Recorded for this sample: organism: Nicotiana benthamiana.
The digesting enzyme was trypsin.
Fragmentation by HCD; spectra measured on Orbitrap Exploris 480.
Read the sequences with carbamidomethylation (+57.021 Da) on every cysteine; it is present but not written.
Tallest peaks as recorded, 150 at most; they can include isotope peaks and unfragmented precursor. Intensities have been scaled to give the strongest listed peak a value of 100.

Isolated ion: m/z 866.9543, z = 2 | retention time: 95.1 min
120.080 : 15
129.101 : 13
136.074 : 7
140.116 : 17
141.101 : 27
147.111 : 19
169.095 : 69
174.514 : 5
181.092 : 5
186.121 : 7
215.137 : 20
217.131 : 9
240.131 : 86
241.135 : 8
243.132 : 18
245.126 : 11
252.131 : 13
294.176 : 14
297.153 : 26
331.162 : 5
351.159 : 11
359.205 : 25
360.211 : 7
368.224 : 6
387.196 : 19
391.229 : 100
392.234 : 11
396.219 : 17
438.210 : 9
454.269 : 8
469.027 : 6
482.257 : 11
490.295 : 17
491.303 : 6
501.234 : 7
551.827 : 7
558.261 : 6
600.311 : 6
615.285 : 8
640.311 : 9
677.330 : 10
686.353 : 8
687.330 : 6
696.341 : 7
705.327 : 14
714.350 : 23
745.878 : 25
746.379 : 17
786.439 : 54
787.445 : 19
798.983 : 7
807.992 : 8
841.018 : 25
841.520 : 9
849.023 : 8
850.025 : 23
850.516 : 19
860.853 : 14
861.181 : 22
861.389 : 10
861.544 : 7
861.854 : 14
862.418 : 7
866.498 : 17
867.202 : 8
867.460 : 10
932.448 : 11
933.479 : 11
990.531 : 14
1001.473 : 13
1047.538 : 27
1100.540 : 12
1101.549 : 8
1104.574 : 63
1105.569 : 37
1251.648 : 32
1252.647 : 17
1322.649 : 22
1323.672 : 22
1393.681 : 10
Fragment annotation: y1 (147.111), y2 (294.176), y3 (391.229), y4 (490.295), y7 (786.439), y9 (990.531), y10 (1047.538), y11 (1104.574), y12 (1251.648), y15++ (745.878), b2 (243.132), b5 (482.257), b7 (686.353), y1-H2O (129.101), a2 (215.137), internal PAA (240.131), internal PAQ (297.153), internal PAAF (387.196), internal PAQV (396.219), imm. F (120.080), internal PAA isotope (241.135), y3 isotope (392.234), y4 isotope (491.303), y15++ isotope (746.379), y7 isotope (787.445), y11 isotope (1105.569), y12 isotope (1252.647)
Top candidate: LEPAAFGGGFPAQVPFK (secure)
Elemental formula: C84H121N19O21
Error: -2.5 ppm
Bonds covered: 10 of 16